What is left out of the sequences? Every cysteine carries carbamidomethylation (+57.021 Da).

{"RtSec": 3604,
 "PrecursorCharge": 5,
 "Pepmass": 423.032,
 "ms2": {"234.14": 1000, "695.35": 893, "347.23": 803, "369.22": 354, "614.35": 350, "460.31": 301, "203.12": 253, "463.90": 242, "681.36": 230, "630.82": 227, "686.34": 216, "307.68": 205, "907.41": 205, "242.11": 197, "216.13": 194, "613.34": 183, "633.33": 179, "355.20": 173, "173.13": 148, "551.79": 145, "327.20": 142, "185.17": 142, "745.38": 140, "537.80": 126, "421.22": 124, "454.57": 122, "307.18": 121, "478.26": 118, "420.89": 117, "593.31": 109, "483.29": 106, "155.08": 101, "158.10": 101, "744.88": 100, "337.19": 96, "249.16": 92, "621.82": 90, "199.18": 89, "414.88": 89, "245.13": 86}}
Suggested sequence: PGSIKPHTHFTGEVYILSK
Match probability: 99%
Elemental formula: C98H151N25O27
Share of listed intensity explained: 65%
Backbone bonds with an ion: 12 of 18
Taxon: Cupriavidus metallidurans
Measured neutral mass: 2110.124 Da
Identified fragments: 155.08 = b2 | 216.13 = y2-H2O | 234.14 = y2 | 242.11 = b3 | 327.20 = a4 | 337.19 = b4-H2O | 347.23 = y3 | 355.20 = b4 | 420.89 = b12³⁺ | 421.22 = b12³⁺ isotope | 460.31 = y4 | 463.90 = b13³⁺ | 478.26 = b9²⁺ | 483.29 = b5 | 551.79 = b10²⁺ | 593.31 = b11-H2O²⁺ | 621.82 = b12-H2O²⁺ | 630.82 = b12²⁺ | 686.34 = b13-H2O²⁺ | 695.35 = b13²⁺ | 744.88 = b14²⁺ | 745.38 = b14²⁺ isotope

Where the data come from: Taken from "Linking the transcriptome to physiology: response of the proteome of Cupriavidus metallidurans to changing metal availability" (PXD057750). organism=Cupriavidus metallidurans CH34. Sample conditions: medium: Tris-buffered mineral salt medium with sodium gluconate. The proteins were cleaved with trypsin. The peptide ions were fragmented by HCD; the mass spectrometer was Orbitrap Exploris 480.